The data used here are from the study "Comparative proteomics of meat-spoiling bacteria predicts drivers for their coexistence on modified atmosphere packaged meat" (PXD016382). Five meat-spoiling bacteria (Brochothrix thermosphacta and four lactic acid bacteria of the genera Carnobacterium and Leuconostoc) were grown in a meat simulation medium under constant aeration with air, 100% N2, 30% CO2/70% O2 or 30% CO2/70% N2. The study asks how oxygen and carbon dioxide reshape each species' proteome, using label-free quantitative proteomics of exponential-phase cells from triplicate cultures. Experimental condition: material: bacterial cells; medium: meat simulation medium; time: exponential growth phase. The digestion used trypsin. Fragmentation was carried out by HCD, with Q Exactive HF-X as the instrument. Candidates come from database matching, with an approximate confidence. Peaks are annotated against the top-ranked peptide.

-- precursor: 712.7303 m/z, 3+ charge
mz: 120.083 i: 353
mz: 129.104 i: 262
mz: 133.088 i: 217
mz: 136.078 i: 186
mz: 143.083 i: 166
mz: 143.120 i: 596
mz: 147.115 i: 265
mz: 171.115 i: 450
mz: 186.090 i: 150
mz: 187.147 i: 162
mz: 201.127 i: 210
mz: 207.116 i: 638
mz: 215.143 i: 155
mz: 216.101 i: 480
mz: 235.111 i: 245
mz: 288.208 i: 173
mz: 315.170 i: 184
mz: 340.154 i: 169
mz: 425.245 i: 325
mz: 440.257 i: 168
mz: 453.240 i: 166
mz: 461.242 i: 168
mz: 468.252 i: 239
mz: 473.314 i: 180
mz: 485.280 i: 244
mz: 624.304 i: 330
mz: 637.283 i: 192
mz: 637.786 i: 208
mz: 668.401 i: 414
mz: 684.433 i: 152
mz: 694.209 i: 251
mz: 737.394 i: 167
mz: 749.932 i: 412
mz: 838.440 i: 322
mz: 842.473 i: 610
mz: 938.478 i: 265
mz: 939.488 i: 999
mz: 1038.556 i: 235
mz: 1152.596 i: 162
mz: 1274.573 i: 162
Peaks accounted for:
207.116 → b2-H2O
842.473 → y16++
668.401 → y13++
749.932 → y14++
425.245 → a4
147.115 → y1
129.104 → y1-H2O
136.078 → imm Y
473.314 → y4
340.154 → b3
453.240 → b4
Peptide: [Gln->pyro-Glu]-QLDIGQYAGQTLIAHAPTKK, probability 90%
Calculated mass: 2135.1375 Da
Matched intensity: 32%
Order not fixed by the main ion series: Q1-D3, G5-Q6, A8-A16, P17-K19